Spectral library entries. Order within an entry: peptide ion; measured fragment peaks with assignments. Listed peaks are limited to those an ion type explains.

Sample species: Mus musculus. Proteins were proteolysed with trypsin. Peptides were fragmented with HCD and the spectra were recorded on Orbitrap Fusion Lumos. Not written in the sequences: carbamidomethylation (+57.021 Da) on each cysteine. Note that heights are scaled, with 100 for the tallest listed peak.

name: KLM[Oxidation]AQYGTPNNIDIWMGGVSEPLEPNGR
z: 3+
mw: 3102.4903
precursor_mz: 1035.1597
ions:
  159.091: 33  # imm. W
  175.118: 16  # y1
  232.139: 86  # y2
  326.144: 33  # internal PNN
  340.184: 14  # internal EPL
  347.136: 8  # internal M[Oxidation]AQ
  389.219: 12  # b3
  426.208: 10  # y4-NH3
  427.191: 11  # internal TPNN
  439.228: 17  # internal PNNI
  443.233: 45  # y4
  460.257: 9  # b4
  554.254: 72  # internal PNNID
  572.275: 7  # y5
  588.315: 17  # b5
  608.791: 11  # b11-H2O^2+
  617.795: 13  # b11^2+
  667.336: 16  # internal PNNIDI
  674.335: 22  # b12^2+
  722.845: 12  # b13-H2O^2+
  723.341: 28  # b13-NH3^2+
  731.851: 16  # b13^2+
  751.374: 25  # b6
  779.384: 9  # b14-H2O^2+
  782.410: 62  # y7
  788.390: 12  # b14^2+
  808.397: 8  # b7
  845.446: 18  # b8-CH4SO
  881.432: 16  # b15^2+
  891.435: 21  # b8-H2O
  892.422: 17  # b8-NH3
  894.431: 7  # y8-NH3
  909.444: 100  # b8
  998.483: 53  # y9
  1097.548: 11  # y10
  1120.535: 14  # b10
  1154.578: 12  # y11
  1194.563: 14  # y12-NH3
  1211.590: 50  # y12
  1234.586: 8  # b11
  1342.632: 22  # y13
  1347.661: 16  # b12
  1348.658: 16  # b12 13C
  1398.696: 8  # b13-CH4SO
  1462.689: 36  # b13
  1511.780: 10  # b14-CH4SO
  1512.773: 12  # b14-CH4SO 13C
  1528.703: 16  # y14
  1557.756: 9  # b14-H2O
  1575.773: 40  # b14
  1576.772: 42  # b14 13C
P(correct): 0.90

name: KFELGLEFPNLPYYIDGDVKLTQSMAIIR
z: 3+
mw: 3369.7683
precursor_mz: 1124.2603
ions:
  175.118: 35  # y1
  300.154: 12  # internal ELG
  325.185: 24  # internal PNL
  359.170: 10  # internal FPN
  387.201: 11  # b3-H2O
  405.212: 13  # b3
  424.185: 30  # internal PYY
  447.221: 9  # internal FELG
  518.295: 9  # b4
  537.268: 9  # internal LPYY
  630.375: 11  # y11^2+
  644.848: 10  # b11^2+
  652.296: 10  # internal PYYID
  660.405: 13  # a6
  688.398: 21  # b6
  690.395: 18  # y6
  716.395: 19  # y13^2+
  773.914: 15  # y14^2+
  817.443: 30  # b7
  911.987: 11  # y16^2+
  919.492: 62  # y8
  936.513: 9  # a8
  964.510: 57  # b8
  1032.582: 61  # y9
  1042.042: 43  # y18^2+
  1160.676: 25  # y10
  1175.602: 25  # b10
  1204.133: 15  # y21^2+
  1204.630: 28  # y21^2+ 13C
  1259.748: 22  # y11
  1270.666: 10  # b11-H2O
  1277.664: 13  # y22^2+
  1288.685: 49  # b11
  1431.791: 46  # y13
  1529.793: 12  # y14-NH3
  1546.820: 100  # y14
  1659.901: 36  # y15
  1822.954: 15  # y16
P(correct): 0.99